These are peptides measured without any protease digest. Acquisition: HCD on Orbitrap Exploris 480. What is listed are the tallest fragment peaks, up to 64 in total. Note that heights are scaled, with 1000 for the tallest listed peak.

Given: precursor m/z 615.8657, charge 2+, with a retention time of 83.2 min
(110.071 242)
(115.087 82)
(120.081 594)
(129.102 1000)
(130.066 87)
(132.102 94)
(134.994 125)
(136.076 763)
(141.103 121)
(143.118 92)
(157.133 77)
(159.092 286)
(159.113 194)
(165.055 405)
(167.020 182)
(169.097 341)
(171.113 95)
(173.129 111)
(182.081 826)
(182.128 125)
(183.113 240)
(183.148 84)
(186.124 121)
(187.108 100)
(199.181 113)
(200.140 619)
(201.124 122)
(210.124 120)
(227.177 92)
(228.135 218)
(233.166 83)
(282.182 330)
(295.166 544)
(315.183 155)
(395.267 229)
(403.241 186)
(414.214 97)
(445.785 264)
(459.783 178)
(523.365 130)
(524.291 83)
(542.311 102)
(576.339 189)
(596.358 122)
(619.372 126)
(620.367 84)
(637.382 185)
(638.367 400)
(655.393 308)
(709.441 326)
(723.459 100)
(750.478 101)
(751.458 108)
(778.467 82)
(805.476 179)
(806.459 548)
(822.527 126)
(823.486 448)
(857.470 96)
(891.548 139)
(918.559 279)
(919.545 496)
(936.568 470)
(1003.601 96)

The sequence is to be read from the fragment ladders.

The precursor has m/z 615.8657 and charge 2+, which gives a neutral mass of 1229.717 Da.

y series (read from the C-terminus; start 19.018, water plus a proton):
y1 182.081: +163.063 = Y
y2 295.166: +113.085 = L/I
y ion 576.339: +281.173 = a gap, not read here
y ion 1003.601: +427.262 = a gap, not read here
The last y ion falls 227.12 short of MH+, which corresponds to a gap that may be A + R, or L/I + N, or Q + V (this step gives no order)

b ions: N-terminus first, starting mass one proton (1.007):
b2 228.135: +227.128 = a gap that may be A + R, or L/I + N, or Q + V (this step gives no order)
b3 414.214: +186.079 = W
b4 542.311: +128.097 = K
b5 655.393: +113.082 = L/I
b7 823.486: +168.093 = a gap that may be A + P (this step gives no order)
b8 936.568: +113.082 = L/I
What remains between the final b ion and the whole peptide (MH+, less water)? 276.15 = a gap that may be L/I + Y (this step gives no order)

Combined: (227.128 Da)WKL(168.093 Da)LLY. These steps give only the mass of each gap. L is written for L/I.

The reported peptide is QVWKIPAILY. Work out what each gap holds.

QV accounts for the 227.128 gap (calc. 227.127).
PA accounts for the 168.093 gap (calc. 168.090).
Peptide mass: 1229.717 Da (calculated).

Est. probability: 99%
Peaks accounted for: 182.081 (y(1)); 295.166 (y(2)); 576.339 (y(5)); 1003.601 (y(8)); 228.135 (b(2)); 414.214 (b(3)); 542.311 (b(4)); 655.393 (b(5)); 823.486 (b(7)); 936.568 (b(8)); 210.124 (b(2)-H2O); 637.382 (b(5)-H2O); 638.367 (b(5)-NH3); 805.476 (b(7)-H2O); 806.459 (b(7)-NH3); 403.241 (b(7)-H2O++); 918.559 (b(8)-H2O); 919.545 (b(8)-NH3); 459.783 (b(8)-H2O++); 200.140 (a(2)); 141.103 (int(PA-CO)); 169.097 (int(PA)); 199.181 (int(IL-CO)); 227.177 (int(IL)); 282.182 (int(IPA)); 315.183 (int(WK)); 395.267 (int(IPAI)); 136.076 (imm Y); 159.092 (imm W)